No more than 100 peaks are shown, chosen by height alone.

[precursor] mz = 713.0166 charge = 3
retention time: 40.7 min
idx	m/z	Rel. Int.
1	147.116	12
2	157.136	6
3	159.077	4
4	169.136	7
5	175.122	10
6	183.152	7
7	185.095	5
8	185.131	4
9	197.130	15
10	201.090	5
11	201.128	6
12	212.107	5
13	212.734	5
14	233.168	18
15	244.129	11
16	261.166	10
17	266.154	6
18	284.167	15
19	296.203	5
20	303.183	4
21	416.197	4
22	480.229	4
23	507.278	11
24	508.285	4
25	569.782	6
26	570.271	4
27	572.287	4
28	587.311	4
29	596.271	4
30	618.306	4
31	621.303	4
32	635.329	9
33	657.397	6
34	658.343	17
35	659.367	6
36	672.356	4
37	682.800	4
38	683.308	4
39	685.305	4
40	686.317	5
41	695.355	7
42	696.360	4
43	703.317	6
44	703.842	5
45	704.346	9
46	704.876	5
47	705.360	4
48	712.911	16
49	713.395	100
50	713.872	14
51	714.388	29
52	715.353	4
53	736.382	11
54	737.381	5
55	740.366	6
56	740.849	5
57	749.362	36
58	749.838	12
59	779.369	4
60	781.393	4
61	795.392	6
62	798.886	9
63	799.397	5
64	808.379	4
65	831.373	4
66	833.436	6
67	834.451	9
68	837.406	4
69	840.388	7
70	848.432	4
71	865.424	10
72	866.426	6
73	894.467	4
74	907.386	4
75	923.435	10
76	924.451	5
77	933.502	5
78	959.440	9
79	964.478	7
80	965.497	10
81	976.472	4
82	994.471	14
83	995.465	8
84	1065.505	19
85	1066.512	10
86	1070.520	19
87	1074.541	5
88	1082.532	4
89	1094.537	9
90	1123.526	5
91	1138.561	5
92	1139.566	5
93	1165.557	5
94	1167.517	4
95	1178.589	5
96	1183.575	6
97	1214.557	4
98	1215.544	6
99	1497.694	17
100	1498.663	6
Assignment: DKEQMAQQLAEETQGFQR
Chance of being right: 99%
Precursor mass error: +17.5 ppm
Share of listed intensity explained: 20%
Bond coverage: 12 of 17
Source protein: Plectin (PLEC, Q15149)
Protein positions: 2486-2503
Species: Homo sapiens
Precursor neutral mass: 2136.028 Da
Peptide ends: one end was not made by the enzyme
Stretches of unproven order: D1-K2, E3-A6, G15-F16
Annotation: 175.122 y1, 244.129 b2, 303.183 y2, 416.197 b7^2+, 480.229 b8^2+, 507.278 y4, 508.285 y4 13C, 572.287 b10^2+, 618.306 y5-NH3, 635.329 y5, 685.305 b6-H2O, 703.317 b6, 736.382 y6, 737.381 y6 13C, 831.373 b7, 865.424 y7, 866.426 y7 13C, 959.440 b8, 976.472 y8-H2O, 994.471 y8, 1065.505 y9, 1066.512 y9 13C, 1178.589 y10

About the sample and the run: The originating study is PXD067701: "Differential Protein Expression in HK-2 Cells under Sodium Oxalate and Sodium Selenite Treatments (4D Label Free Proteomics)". The biological source of the sample is Homo sapiens. Proteolytic enzyme: trypsin. Instrument used: Q Exactive. Fragmentation used: HCD.